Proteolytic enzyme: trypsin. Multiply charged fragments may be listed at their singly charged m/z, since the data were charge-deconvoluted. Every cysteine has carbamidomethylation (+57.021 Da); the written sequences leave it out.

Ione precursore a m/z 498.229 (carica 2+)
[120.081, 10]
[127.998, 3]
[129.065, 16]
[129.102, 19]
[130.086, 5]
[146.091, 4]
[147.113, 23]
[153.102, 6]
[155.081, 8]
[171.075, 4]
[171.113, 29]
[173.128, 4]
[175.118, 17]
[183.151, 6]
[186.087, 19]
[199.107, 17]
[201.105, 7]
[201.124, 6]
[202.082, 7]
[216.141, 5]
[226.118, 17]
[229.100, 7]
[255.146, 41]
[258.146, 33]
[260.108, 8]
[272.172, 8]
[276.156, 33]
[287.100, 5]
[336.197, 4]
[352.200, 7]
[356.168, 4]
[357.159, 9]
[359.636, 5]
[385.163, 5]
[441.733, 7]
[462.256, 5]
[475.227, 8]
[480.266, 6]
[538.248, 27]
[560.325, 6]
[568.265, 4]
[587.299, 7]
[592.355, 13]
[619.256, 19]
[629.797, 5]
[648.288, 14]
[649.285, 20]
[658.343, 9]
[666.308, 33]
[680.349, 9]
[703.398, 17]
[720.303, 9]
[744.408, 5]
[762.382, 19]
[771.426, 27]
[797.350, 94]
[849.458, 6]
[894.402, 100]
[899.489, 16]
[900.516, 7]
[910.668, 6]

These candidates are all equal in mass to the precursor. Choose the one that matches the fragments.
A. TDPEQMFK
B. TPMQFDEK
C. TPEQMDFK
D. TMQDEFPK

Candidate B, TPMQFDEK. The b and y ions that match come to 2 for A, 8 for B, 4 for C and 2 for D.

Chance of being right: 99%
Peak labels: 147.113 y1, 276.156 y2, 538.248 y4, 666.308 y5, 797.350 y6, 894.402 y7, 199.107 b2, 720.303 b6, 129.102 y1-18, 130.086 y1-17, 258.146 y2-18, 649.285 y5-17, 171.113 a2, 201.105 internal-PM-28, 229.100 internal-PM, 260.108 internal-MQ, 357.159 internal-PMQ, 619.256 internal-PMQFD, 120.081 imm(F)